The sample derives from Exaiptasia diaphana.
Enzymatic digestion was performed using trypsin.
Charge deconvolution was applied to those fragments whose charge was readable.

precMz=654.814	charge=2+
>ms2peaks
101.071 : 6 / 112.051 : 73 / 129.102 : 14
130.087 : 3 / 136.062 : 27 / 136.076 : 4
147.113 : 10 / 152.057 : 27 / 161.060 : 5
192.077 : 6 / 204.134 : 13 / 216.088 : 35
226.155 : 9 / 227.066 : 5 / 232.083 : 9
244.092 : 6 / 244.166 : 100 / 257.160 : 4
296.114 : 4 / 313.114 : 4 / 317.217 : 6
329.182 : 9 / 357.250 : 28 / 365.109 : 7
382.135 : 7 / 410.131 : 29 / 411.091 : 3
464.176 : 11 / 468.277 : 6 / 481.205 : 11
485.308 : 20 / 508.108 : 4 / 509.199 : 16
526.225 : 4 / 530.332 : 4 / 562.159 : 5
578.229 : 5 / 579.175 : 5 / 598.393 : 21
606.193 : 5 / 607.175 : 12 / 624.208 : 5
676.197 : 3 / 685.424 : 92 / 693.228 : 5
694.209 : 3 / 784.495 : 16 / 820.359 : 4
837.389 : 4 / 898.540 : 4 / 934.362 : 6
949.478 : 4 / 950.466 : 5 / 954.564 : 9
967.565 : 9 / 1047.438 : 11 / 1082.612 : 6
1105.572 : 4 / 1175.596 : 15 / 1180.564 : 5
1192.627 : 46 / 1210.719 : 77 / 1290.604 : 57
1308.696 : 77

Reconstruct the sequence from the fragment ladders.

Converting the precursor at m/z 654.814 (2+) to neutral mass gives 1307.613 Da.

Starting from water plus a proton (19.018), the y series reads from the C-terminus:
y1 147.113: +128.095 = K
y2 244.166: +97.053 = P
y3 357.250: +113.084 = L/I
y4 485.308: +128.058 = Q
y5 598.393: +113.085 = L/I
y6 685.424: +87.031 = S
y7 784.495: +99.071 = V
y8 898.540: +114.045 = N
y? 1180.564: +282.024 = residues not identified by this step
What remains between the final y ion and the whole peptide (MH+)? 128.06 = Q

b series, N-terminal end first, starting from the mass of a proton (1.007):
b2 244.092: +243.085 = a gap that fits D + Q, or E + N, or G + W (order open)
b3 411.091: +166.999 = S(+79.97)
b5 624.208: +213.117 = a gap that fits G + R, or N + V (order open)

b 244.092 plus y 1180.564 differs from the neutral mass plus two protons by 115.03 = D

The matched peptide is QDS[+79.9663]NVSIQLPK, calculated mass 1307.612 Da. The ladders do not distinguish L from I.

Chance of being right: 99%
Annotation: 101.071: a1, 129.102: y1-H2O, 130.087: y1-NH3, 147.113: y1, 226.155: y2-H2O, 227.066: b2-NH3, 244.092: b2, 244.166: y2, 313.114: b3-H3PO4, 329.182: int. SIQ, 357.250: y3, 411.091: b3, 468.277: y4-NH3, 485.308: y4, 508.108: b4-NH3, 526.225: b5-H3PO4, 598.393: y5, 606.193: b5-H2O, 607.175: b5-NH3, 624.208: b5, 685.424: y6, 693.228: b6-H2O, 694.209: b6-NH3, 784.495: y7, 898.540: y8, 934.362: b8-H2O, 967.565: y9-H3PO4, 1180.564: y10